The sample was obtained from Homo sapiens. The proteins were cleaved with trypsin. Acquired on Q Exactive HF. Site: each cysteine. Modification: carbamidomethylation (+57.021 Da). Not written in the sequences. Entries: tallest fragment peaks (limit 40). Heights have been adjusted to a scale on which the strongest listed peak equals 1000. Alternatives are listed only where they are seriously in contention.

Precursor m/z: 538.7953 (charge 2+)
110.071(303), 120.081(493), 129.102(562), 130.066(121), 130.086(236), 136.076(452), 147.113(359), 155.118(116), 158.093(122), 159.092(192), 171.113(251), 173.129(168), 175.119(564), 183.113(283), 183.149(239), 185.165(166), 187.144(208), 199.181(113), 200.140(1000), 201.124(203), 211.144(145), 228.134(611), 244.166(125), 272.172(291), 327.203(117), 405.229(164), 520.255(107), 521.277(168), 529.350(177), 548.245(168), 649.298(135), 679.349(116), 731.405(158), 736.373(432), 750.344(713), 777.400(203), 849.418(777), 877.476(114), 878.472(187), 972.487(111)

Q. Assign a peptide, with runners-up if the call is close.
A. [+42.0106]-RFSDIQIR (85%) or other (15%)

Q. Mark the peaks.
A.
y1 175.12
immonium F 120.08
y7 878.47
y4 529.35
b4 548.25
a3 405.23
y6 731.41
y1-NH3 158.09
a4 520.26

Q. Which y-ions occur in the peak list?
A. y1, y4, y6 and y7.

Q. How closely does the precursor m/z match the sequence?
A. The calculated m/z is 538.7960, so the error is -1.3 ppm.

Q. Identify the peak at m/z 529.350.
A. The signal at m/z 529.350 is annotated y4: the last 4 residues (IQIR), charge 1+.

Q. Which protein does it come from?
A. C-1-tetrahydrofolate synthase, cytoplasmic (MTHFD1, P11586), residues 488 to 495.